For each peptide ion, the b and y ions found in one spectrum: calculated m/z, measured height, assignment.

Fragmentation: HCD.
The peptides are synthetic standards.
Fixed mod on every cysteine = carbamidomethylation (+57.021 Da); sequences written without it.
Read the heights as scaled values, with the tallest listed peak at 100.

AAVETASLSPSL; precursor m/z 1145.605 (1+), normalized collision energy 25
1014.510	5 "b11"
1003.531	2 "y10"
927.478	4 "b10"
904.462	3 "y9"
830.425	100 "b9"
775.420	8 "y8"
743.393	37 "b8"
674.372	8 "y7"
630.309	45 "b7"
603.335	13 "y6"
543.277	34 "b6"
516.303	2 "y5"
472.240	15 "b5"
403.219	22 "y4"
371.193	6 "b4"
316.187	32 "y3"
242.150	2 "b3"

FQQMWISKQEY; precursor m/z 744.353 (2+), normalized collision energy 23
1306.625	8 "b10"
1212.572	40 "y9"
1177.582	26 "b9"
1084.513	34 "y8"
1049.524	10 "b8"
953.473	52 "y7"
921.429	10 "b7"
834.397	30 "b6"
767.393	46 "y6"
721.313	34 "b5"
670.819	8 "y10(2+)"
654.309	100 "y5"
653.816	90 "b10(2+)"
606.790	12 "y9(2+)"
589.295	22 "b9(2+)"
567.277	24 "y4"
535.233	24 "b4"
439.182	12 "y3"
404.193	52 "b3"
311.124	12 "y2"
276.134	70 "b2"
182.081	16 "y1"

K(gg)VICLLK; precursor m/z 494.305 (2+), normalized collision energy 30
841.496	8 "b6"
745.464	28 "y6"
728.412	16 "b5"
646.396	100 "y5"
615.328	10 "b4"
533.312	37 "y4"
455.298	13 "b3"
373.281	12 "y3"
342.214	15 "b2"
308.168	3 "b4(2+)"
260.197	24 "y2"
147.113	45 "y1"

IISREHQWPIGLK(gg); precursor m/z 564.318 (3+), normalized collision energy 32
1050.548	50 "b8"
864.469	42 "b7"
827.477	7 "y6"
736.410	46 "b6"
715.899	29 "b12(2+)"
659.357	65 "b11(2+)"
641.398	25 "y5"
630.846	20 "b10(2+)"
599.351	6 "b5"
574.304	46 "b9(2+)"
544.345	5 "y4"
525.778	100 "b8(2+)"
432.738	68 "b7(2+)"
431.261	14 "y3"
374.240	27 "y2"
368.709	5 "b6(2+)"
261.156	59 "y1"
227.175	10 "b2"
216.134	3 "y3(2+)"

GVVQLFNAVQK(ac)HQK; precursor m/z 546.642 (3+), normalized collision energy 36
1254.695	29 "y10"
1141.611	70 "y9"
994.543	88 "y8"
880.500	74 "y7"
809.463	94 "y6"
741.415	6 "y12(2+)"
710.394	100 "y5"
691.881	11 "y11(2+)"
627.851	46 "y10(2+)"
582.336	61 "y4"
571.309	53 "y9(2+)"
497.775	35 "y8(2+)"
497.308	4 "b5"
440.754	24 "y7(2+)"
412.230	78 "y3"
405.235	12 "y6(2+)"
384.224	6 "b4"
355.701	1 "y5(2+)"
275.171	20 "y2"
256.166	20 "b3"
157.097	72 "b2"
147.113	11 "y1"

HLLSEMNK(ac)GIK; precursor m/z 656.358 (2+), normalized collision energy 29
1174.650	28 "y10"
1165.603	6 "b10"
1061.566	100 "y9"
1052.519	11 "b9"
995.498	4 "b8"
948.482	59 "y8"
861.450	9 "y7"
732.407	9 "y6"
711.349	2 "b6"
601.367	5 "y5"
580.309	2 "b5"
498.253	5 "b8(2+)"
487.324	4 "y4"
474.745	1 "y8(2+)"
451.266	1 "b4"
364.234	14 "b3"
317.218	7 "y3"
260.197	2 "y2"
251.150	90 "b2"
147.113	14 "y1"